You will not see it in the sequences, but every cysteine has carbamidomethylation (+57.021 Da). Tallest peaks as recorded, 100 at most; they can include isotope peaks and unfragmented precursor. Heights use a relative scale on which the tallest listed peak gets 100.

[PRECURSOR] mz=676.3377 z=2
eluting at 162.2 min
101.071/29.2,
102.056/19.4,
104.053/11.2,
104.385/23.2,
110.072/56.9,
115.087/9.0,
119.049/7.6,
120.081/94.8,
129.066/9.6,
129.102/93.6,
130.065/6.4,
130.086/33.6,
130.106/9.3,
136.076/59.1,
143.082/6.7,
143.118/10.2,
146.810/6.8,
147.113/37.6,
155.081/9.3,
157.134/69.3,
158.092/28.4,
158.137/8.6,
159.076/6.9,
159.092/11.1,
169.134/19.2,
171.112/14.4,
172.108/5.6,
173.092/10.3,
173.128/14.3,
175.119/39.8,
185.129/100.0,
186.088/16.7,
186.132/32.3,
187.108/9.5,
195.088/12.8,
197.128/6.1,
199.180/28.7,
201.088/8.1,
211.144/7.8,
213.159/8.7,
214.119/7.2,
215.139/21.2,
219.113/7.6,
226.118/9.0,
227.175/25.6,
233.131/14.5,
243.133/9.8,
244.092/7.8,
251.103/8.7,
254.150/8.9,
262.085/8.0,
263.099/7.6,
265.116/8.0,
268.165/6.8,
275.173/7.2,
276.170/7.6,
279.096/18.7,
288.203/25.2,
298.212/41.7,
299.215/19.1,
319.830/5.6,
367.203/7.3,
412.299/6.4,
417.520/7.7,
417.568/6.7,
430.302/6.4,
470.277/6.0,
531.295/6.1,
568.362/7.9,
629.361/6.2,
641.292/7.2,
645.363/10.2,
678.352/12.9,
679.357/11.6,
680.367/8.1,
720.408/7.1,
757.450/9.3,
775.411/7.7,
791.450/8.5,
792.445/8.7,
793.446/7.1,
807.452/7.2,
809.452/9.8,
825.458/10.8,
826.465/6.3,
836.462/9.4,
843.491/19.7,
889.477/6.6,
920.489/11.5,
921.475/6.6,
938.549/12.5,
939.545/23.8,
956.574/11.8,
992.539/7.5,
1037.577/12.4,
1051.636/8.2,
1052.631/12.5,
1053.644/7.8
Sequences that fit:
1) VGGM[+15.9949]AELAGFDLR (99%)
PTMs: oxidation on M4 | Theoretical neutral mass: 1350.6602 Da | Precursor mass error: +0.5 ppm | Intensity explained: 24% | Bond coverage: 6 of 12 | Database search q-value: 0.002 | Protein: D-amino acid dehydrogenase (dadA, Q7WI07) | Location: 311-323 | Measured neutral mass: 1350.661 Da
Peak labels: 102.056 = E immonium | 104.053 = M immonium | 120.081 = F immonium | 129.102 = a2 | 130.106 = a2 isotope | 158.092 = y1-NH3 | 175.119 = y1 | 214.119 = b3 | 262.085 = internal GGM[+15.9949] | 288.203 = y2 | 678.352 = y6 | 679.357 = y6 isotope | 791.450 = y7 | 920.489 = y8

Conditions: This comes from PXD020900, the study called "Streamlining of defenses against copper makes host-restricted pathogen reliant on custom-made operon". The biological source of the sample is Bordetella bronchiseptica. Sample conditions: material: cells; medium: Stainer-Scholte medium. Proteolytic enzyme: trypsin. Instrument used: Q Exactive.